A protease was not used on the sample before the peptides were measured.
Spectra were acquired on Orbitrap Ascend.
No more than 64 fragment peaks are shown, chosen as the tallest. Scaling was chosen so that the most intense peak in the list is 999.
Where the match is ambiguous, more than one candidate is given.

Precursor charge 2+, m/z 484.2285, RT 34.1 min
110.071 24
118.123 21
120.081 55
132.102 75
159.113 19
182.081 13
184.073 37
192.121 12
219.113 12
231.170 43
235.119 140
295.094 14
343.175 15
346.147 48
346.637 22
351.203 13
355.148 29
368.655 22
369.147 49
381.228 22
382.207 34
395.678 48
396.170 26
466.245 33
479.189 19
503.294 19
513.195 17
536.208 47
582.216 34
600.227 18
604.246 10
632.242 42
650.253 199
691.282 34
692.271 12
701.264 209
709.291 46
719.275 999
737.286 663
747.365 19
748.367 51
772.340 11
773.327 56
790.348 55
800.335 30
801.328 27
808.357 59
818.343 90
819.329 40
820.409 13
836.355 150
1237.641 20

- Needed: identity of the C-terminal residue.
  That is leucine or isoleucine (L/I).

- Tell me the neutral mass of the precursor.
  From (m/z − 1.00728) × 2 we get 966.442 Da.

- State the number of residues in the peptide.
  Its length is 9 residues.

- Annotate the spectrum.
  y1+ (132.10); y2+ (231.17); b2+ (235.12); b4+ (479.19); b5+ (536.21); b6+ (650.25); b7+ (737.29); b7++ (369.15); b8+ (836.36); b3-H2O+ (346.15); b6-H2O+ (632.24); b7-H2O+ (719.28); b8-H2O+ (818.34); b8-NH3+ (819.33); a7+ (709.29); a8+ (808.36); PEDGN internal (513.20); PEDGNS internal (600.23); H immonium (110.07)

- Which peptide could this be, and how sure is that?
  HPEDGNSVL (prob. 99%)